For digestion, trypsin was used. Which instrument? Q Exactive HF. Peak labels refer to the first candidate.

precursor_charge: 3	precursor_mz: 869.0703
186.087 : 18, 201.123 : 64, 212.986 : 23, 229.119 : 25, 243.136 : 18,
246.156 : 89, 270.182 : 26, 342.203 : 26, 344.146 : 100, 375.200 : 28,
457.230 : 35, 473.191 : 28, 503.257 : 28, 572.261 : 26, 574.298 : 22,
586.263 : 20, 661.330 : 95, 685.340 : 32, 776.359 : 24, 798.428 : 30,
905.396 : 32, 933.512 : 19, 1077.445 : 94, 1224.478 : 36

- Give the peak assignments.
  246.156: y2 +AR, 375.200: y3 +E, 503.257: y4 +Q, 574.298: y5 +A, 661.330: y6 +S, 776.359: y7 +D, 905.396: y8 +E, 1077.445: y10 +GD, 1224.478: y11 +M(ox), 229.119: b2 +LD, 344.146: b3 +D, 457.230: b4 +L, 586.263: b5 +E, 685.340: b6 +V, 798.428: b7 +L, 201.123: a2, 186.087: internal-AN, 243.136: internal-LE, 270.182: internal-LVG, 342.203: internal-LEV, 473.191: internal-DDLE

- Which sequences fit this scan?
  LDDLEVLVGLANEM(ox)GDEDSAQEAR
Confidence: 99%

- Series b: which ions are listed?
  b2, b3, b4, b5, b6 and b7.

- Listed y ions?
  y2, y3, y4, y5, y6, y7, y8, y10 and y11.

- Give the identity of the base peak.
  m/z 344.146 is assigned as b3, that is, the first 3 residues (LDD), charge 1+.

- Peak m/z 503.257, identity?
  It is y4 at m/z 503.257: the last 4 residues (QEAR), charge 1+.